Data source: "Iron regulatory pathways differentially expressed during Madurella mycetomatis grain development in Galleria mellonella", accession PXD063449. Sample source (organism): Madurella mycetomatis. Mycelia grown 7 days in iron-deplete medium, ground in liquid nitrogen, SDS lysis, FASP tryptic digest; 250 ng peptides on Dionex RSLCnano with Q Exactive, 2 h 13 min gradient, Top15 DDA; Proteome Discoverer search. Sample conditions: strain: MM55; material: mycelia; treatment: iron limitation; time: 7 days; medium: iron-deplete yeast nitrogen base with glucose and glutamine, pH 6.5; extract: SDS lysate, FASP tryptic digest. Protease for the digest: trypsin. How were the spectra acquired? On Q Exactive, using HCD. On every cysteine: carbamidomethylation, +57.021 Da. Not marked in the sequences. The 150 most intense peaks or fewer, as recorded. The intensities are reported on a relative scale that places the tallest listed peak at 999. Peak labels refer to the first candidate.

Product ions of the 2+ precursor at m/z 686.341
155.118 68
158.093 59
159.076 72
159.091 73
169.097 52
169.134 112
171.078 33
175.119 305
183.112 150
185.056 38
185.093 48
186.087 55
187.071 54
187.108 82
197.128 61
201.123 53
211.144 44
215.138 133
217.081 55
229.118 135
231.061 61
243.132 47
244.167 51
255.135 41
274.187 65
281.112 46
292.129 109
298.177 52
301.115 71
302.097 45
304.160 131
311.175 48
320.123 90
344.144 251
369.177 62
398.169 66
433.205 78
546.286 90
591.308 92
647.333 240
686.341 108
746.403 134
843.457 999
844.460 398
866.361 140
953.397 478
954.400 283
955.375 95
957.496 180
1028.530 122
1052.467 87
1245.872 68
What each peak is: 175.119 -> y1+ +R; 304.160 -> y2+ +E; 433.205 -> y3+ +E; 546.286 -> y4+ +L; 647.333 -> y5+ +T; 746.403 -> y6+ +V; 843.457 -> y7+ +P; 957.496 -> y8+ +N; 1028.530 -> y9+ +A; 229.118 -> b2+ +LD; 344.144 -> b3+ +D; 158.093 -> y1-NH3+; 201.123 -> a2+; 686.341 -> prec++; 159.076 -> int DA-CO; 169.134 -> int PV-CO; 186.087 -> int AN; 187.071 -> int DA; 197.128 -> int PV; 215.138 -> int TL; 231.061 -> int DD; 243.132 -> int LE; 298.177 -> int PVT; 301.115 -> int DAN; 302.097 -> int DDA; 398.169 -> int DANP; 844.460 -> y7+ M+1
Peptide call: LDDANPVTLEER
Chance of being right: 99%
Chemical formula: C57H94N16O23; Cleavages seen: 10 of 11; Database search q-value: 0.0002; Taxon: Madurella mycetomatis; Neutral mass: 1370.667 Da; Cleavage: one end was not made by the enzyme; Order taken from the database: L1-D2